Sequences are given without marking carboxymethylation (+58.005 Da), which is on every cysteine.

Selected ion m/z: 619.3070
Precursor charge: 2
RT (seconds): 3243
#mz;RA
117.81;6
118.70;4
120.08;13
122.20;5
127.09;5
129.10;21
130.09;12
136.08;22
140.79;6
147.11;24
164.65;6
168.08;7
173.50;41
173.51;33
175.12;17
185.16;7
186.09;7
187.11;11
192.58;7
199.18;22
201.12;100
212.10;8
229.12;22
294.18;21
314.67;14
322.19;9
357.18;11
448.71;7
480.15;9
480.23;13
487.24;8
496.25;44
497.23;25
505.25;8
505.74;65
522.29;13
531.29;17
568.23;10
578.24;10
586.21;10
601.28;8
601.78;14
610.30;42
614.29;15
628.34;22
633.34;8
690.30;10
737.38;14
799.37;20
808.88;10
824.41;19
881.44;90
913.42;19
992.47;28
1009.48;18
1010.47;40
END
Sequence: DIQGSSQDIFK
Estimated probability: 99%
Could also be: -
Modified residues: none
Share of listed intensity explained: 47%
Backbone bonds with an ion: 7 of 10
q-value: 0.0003
Observed mass: 1236.599 Da
Interpreted peaks: y1+ 147.11, y2+ 294.18, y4+ 522.29, y6+ 737.38, y7+ 824.41, y8+ 881.44, y9+ 1009.48, y9++ 505.25, b2+ 229.12, b3+ 357.18, y1-H2O+ 129.10, y1-NH3+ 130.09, y9-NH3+ 992.47, y9-H2O++ 496.25, a2+ 201.12, prec-H2O++ 610.30, int QG 186.09, imm(F) 120.08

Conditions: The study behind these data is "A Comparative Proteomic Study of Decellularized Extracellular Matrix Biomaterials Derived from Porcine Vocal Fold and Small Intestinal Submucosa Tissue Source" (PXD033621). This one is from Sus scrofa. Experimental condition: material: vocal fold; treatment: native (not decellularized). Proteins were cut into peptides with trypsin. Which instrument? Orbitrap Fusion.